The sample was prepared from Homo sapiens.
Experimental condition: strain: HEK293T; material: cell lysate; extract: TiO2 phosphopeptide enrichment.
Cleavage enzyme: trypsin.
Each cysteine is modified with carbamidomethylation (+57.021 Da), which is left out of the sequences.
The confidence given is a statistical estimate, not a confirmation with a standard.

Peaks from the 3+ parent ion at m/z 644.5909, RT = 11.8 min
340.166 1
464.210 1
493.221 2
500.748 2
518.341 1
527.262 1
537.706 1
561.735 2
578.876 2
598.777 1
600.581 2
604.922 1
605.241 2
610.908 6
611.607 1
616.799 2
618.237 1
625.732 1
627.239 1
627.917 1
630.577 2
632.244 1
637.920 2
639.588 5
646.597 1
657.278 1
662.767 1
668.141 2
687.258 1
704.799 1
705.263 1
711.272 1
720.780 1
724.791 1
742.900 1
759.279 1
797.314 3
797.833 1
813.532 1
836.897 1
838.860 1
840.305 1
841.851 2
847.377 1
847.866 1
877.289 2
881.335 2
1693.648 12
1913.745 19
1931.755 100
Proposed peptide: THTGERPY(ph)ACADCGTR
Conf.: 0.90
Modifications: phosphorylation on Y8
Calculated mass: 1930.7451 Da
Bonds covered: 7 of 15
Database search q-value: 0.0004
Protein: Zinc finger protein 771 (ZNF771, Q7L3S4)
Location: 196-211
Organism: Homo sapiens
Stretches of unproven order: G4-R6, P7-C10, C13-R16
Identified fragments: y4 493.22, y10^2+ 625.73, y14 1693.65, y15^3+ 610.91, b3 340.17, b10^2+ 627.24, b11^2+ 662.77, y12-H2O^2+ 759.28, b10-H2O^2+ 618.24, b12-H2O^2+ 711.27, precursor 1931.76